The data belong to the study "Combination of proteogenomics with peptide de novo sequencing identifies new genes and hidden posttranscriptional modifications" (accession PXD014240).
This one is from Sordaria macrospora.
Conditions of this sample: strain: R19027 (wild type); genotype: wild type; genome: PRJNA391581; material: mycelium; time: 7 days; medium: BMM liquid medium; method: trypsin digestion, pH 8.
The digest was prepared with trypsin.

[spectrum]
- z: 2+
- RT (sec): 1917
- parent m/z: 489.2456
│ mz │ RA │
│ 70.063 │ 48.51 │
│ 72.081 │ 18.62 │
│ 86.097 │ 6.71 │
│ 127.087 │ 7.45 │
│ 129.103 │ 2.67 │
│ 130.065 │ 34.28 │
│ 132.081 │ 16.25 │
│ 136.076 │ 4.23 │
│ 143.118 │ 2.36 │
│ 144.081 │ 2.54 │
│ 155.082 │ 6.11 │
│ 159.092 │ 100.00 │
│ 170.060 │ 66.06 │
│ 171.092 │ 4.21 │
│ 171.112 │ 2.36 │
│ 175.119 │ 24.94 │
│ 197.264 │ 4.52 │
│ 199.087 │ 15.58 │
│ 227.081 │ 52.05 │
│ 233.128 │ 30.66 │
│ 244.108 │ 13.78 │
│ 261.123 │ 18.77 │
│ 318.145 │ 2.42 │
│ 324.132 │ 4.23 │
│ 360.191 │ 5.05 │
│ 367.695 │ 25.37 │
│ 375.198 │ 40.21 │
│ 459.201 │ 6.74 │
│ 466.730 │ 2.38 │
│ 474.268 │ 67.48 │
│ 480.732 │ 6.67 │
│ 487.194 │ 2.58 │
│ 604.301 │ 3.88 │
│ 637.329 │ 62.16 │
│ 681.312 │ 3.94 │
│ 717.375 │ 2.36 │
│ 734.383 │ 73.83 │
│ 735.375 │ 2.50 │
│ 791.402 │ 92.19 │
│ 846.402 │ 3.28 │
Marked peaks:
- immonium P, 70.06
- immonium V, 72.08
- internal GP-28, 127.09
- immonium Y, 136.08
- internal VA-28, 143.12
- internal GP, 155.08
- immonium W, 159.09
- internal VA, 171.11
- y1, 175.12
- internal PY-28, 233.13
- b2, 244.11
- internal PY, 261.12
- internal GPY, 318.15
- internal PYV, 360.19
- y6(2+), 367.70
- y3, 375.20
- y4, 474.27
- precursor-17(2+), 480.73
- y5, 637.33
- y6, 734.38
- y7, 791.40
Proposed peptide: WGPYVAER
P(correct): 99%
Mods: none
Molecular formula: C46H64N12O12
Calculated monoisotopic mass: 976.4767 Da
Precursor error: -0.0 ppm
Explained intensity: 73%
Bond coverage: 6 of 7
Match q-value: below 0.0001
Protein's organism: Sordaria macrospora
Order not fixed by the main ion series: A6-E7